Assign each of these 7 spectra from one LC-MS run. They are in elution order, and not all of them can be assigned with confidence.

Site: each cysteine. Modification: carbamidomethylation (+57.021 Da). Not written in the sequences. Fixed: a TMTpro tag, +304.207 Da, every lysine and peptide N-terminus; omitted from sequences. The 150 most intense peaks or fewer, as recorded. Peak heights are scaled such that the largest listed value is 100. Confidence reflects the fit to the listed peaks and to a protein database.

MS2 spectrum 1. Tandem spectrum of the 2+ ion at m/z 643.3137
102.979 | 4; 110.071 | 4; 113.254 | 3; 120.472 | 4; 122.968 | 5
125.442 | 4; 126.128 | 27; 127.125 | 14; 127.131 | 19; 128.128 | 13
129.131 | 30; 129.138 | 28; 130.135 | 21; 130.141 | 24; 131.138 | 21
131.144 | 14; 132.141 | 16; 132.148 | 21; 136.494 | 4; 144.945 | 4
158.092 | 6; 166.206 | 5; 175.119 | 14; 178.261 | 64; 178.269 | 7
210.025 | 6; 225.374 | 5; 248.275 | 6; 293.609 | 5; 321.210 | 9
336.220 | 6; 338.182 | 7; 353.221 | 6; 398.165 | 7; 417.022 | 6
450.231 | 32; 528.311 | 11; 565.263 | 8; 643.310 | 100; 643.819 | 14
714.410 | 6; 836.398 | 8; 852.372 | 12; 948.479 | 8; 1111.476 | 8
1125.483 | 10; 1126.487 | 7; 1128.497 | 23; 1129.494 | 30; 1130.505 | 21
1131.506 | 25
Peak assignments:
| m/z | ion |
|---|---|
| 175.119 | y1+ |
| 450.231 | y4+ |
| 565.263 | y5+ |
| 852.372 | y8+ |
| 836.398 | b5+ |
| 158.092 | y1-NH3+ |
| 643.310 | precursor++ |
| 126.128 | tag reporter |
| 127.125 | tag reporter |
| 127.131 | tag reporter |
| 128.128 | tag reporter |
| 129.131 | tag reporter |
| 129.138 | tag reporter |
| 130.135 | tag reporter |
| 130.141 | tag reporter |
| 131.138 | tag reporter |
| 131.144 | tag reporter |
| 132.141 | tag reporter |
| 132.148 | tag reporter |
Ranking:
1) EASEDTSSR (80%)
2) something else (20%)

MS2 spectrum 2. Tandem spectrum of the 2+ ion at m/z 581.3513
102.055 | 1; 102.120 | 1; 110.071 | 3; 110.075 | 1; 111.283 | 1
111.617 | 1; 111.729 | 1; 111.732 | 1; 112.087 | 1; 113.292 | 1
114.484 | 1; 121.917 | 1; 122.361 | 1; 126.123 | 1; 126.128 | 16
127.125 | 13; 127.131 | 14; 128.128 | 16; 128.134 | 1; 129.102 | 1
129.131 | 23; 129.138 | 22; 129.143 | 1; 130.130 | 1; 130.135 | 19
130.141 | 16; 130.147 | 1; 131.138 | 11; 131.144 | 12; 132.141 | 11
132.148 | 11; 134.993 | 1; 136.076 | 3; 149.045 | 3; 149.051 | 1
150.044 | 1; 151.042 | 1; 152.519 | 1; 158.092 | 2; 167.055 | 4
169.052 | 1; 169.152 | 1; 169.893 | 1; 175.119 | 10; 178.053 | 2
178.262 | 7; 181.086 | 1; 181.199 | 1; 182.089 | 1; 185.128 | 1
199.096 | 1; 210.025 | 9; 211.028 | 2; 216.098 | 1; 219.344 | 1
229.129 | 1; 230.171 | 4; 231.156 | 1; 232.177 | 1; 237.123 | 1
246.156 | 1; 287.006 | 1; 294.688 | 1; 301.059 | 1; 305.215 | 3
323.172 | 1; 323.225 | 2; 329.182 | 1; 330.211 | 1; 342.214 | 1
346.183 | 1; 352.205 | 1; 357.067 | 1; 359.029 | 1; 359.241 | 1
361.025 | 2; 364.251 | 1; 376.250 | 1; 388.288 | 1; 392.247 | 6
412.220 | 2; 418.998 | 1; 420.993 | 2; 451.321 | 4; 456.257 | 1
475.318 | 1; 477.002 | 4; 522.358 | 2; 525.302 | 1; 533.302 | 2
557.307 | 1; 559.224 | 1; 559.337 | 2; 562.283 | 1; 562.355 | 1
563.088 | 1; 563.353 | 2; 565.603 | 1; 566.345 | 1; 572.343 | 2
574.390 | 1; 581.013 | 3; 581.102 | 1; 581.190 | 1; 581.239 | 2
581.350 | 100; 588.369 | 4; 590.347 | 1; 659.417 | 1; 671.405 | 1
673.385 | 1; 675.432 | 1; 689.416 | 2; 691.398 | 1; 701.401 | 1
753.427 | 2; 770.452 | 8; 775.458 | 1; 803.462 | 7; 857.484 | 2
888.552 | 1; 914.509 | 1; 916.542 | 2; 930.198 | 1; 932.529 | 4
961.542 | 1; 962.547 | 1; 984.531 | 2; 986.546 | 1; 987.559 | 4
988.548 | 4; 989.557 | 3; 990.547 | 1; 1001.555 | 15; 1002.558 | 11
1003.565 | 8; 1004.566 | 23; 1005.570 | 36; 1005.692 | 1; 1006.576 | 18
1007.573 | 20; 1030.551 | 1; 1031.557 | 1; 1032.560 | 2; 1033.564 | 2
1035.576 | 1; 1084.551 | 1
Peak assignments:
| m/z | ion |
|---|---|
| 175.119 | y1+ |
| 246.156 | y2+ |
| 359.241 | y3+ |
| 770.452 | y7+ |
| 392.247 | b1+ |
| 588.369 | b3+ |
| 689.416 | b4+ |
| 803.462 | b5+ |
| 916.542 | b6+ |
| 158.092 | y1-NH3+ |
| 229.129 | y2-NH3+ |
| 342.214 | y3-NH3+ |
| 456.257 | y4-NH3+ |
| 557.307 | y5-NH3+ |
| 753.427 | y7-NH3+ |
| 671.405 | b4-H2O+ |
| 364.251 | a1+ |
| 888.552 | a6+ |
| 572.343 | precursor-H2O++ |
| 581.350 | precursor++ |
| 112.087 | imm(R-NH3) |
| 305.215 | tag ion |
| 126.123 | tag reporter |
| 126.128 | tag reporter |
| 127.125 | tag reporter |
| 127.131 | tag reporter |
| 128.128 | tag reporter |
| 128.134 | tag reporter |
| 129.131 | tag reporter |
| 129.138 | tag reporter |
| 129.143 | tag reporter |
| 130.130 | tag reporter |
| 130.135 | tag reporter |
| 130.141 | tag reporter |
| 130.147 | tag reporter |
| 131.138 | tag reporter |
| 131.144 | tag reporter |
| 132.141 | tag reporter |
| 132.148 | tag reporter |
Ranking:
1) SPVTNIAR (85%)
2) something else (15%)
Bond coverage: 6 of 7
Residues the ladder does not order: P2-V3

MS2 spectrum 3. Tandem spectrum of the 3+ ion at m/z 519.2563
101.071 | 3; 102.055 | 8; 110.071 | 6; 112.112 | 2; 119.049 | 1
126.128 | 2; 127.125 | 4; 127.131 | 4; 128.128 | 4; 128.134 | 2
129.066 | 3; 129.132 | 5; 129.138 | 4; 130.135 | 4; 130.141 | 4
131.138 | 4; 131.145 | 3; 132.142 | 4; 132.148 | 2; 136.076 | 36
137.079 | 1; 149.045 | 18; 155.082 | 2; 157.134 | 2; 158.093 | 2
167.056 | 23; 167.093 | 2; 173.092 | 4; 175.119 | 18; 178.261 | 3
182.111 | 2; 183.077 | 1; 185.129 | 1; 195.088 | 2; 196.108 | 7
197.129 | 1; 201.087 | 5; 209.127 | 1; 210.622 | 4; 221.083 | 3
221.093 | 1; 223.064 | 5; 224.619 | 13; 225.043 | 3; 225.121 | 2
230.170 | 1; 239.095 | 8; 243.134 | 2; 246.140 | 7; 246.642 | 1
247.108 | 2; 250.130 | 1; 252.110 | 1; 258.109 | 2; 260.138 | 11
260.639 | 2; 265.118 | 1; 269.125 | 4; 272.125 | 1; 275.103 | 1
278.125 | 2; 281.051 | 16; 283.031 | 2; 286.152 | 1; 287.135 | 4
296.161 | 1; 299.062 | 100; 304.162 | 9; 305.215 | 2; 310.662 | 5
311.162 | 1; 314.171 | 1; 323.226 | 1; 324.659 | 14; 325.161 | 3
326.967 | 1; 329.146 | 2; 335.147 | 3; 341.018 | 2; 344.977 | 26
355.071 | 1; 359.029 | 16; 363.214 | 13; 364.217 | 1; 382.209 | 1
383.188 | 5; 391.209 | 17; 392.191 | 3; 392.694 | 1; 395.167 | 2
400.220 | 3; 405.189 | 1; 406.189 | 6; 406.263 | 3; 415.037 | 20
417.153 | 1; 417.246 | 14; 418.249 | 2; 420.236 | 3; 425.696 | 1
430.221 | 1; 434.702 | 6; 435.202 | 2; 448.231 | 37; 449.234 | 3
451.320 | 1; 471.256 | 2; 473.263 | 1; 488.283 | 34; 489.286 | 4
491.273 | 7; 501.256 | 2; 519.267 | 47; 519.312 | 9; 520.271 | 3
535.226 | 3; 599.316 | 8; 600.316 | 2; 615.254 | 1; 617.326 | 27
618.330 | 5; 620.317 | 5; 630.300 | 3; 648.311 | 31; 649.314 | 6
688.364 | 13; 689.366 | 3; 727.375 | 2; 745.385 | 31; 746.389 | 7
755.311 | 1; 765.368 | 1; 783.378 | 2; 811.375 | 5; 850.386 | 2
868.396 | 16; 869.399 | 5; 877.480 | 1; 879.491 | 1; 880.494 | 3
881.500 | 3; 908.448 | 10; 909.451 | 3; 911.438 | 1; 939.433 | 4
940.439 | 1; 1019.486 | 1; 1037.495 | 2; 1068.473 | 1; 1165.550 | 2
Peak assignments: no ion series assigned
Ranking: no reliable match

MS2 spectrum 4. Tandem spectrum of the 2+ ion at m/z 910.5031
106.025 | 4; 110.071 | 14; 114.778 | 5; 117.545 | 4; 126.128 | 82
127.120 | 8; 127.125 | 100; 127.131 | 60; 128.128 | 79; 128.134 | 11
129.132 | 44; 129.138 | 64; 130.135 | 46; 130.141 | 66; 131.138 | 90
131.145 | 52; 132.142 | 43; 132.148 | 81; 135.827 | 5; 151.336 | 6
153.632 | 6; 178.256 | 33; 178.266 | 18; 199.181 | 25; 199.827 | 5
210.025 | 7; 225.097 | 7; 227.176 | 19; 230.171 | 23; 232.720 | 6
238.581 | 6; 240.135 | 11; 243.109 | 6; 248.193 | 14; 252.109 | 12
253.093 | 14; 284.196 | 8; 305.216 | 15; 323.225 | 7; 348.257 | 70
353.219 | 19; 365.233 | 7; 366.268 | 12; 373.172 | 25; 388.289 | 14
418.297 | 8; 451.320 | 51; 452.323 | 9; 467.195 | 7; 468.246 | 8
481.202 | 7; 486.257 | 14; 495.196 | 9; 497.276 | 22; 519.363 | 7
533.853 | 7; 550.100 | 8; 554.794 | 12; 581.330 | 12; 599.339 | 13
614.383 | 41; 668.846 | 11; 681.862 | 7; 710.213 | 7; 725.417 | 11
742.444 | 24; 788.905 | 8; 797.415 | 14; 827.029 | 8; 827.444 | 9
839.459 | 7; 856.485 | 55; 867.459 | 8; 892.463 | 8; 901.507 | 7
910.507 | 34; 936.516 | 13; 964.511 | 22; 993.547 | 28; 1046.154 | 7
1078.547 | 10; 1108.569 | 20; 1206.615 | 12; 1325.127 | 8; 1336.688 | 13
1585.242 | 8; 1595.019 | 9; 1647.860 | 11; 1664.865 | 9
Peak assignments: no ion series assigned
Ranking: unassigned

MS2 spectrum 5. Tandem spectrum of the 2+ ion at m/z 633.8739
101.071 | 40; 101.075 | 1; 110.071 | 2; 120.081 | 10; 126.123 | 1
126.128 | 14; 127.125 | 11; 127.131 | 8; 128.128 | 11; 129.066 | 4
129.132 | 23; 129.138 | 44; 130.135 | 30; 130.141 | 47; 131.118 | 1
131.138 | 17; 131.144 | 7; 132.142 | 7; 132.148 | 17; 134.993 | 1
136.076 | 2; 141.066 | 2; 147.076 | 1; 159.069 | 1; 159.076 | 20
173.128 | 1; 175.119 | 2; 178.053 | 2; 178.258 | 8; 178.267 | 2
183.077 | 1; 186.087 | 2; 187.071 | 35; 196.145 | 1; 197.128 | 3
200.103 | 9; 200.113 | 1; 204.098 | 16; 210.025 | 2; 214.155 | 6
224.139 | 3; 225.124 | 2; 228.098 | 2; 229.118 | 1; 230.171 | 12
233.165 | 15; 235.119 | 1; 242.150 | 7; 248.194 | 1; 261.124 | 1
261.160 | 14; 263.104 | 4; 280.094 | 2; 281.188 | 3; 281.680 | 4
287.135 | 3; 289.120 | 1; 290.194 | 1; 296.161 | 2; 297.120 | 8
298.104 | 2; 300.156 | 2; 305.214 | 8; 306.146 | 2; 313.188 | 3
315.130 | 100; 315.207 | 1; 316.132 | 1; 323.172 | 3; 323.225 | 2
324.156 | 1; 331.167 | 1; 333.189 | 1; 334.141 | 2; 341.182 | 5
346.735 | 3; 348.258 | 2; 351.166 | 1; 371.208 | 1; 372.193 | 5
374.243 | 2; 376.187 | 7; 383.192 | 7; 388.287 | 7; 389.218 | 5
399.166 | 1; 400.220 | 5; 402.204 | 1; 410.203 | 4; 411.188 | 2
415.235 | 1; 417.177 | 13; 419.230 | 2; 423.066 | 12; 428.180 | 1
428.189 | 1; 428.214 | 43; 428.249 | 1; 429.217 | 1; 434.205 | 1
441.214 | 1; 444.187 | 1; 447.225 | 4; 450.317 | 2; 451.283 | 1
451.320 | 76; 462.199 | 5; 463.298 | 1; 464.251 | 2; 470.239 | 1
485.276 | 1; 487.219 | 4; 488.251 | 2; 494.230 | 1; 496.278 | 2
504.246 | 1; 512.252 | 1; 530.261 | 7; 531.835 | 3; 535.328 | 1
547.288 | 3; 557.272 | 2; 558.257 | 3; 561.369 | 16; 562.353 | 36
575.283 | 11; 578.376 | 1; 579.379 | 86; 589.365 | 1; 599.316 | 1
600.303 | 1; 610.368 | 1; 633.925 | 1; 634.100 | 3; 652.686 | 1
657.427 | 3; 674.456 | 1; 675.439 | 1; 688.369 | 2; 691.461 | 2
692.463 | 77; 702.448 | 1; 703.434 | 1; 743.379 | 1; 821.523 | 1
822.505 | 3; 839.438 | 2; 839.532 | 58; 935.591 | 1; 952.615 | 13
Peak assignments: no ion series assigned
Ranking: unknown

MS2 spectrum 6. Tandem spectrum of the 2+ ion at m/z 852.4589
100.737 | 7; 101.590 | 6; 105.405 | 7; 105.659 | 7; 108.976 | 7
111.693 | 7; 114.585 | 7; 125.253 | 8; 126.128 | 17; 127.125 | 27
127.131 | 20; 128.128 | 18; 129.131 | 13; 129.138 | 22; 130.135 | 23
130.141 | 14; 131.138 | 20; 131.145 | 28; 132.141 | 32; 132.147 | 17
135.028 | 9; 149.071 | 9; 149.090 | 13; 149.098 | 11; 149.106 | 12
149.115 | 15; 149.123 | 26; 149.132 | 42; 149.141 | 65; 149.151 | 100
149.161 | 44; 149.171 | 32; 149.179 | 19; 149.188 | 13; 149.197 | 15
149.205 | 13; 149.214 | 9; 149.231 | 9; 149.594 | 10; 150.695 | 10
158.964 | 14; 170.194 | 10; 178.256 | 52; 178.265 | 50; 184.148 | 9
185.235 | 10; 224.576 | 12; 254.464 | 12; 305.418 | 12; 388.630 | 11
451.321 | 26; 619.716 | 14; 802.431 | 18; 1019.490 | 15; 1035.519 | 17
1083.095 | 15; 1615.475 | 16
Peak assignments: no ion series assigned
Ranking: none found

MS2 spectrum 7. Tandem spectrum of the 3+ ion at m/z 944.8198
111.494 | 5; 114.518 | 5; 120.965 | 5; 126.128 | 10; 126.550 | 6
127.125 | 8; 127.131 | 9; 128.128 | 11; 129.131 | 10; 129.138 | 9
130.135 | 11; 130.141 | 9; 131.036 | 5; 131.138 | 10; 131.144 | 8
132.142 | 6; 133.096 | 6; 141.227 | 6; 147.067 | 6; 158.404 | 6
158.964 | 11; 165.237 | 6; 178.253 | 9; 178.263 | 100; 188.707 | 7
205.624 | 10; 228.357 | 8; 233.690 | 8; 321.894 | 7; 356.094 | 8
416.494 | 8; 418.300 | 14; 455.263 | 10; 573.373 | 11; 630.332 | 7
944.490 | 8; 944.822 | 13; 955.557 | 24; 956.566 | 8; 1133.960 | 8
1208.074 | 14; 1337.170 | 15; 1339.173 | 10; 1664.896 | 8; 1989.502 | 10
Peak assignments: no ion series assigned
Ranking: unidentified

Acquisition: Organism(s): Mus musculus. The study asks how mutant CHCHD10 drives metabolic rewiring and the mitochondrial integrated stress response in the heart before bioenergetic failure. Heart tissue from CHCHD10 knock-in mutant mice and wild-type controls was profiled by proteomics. Experimental condition: material: heart. Proteolysis: trypsin. Fragmentation was carried out by HCD, with Orbitrap Fusion Lumos as the instrument.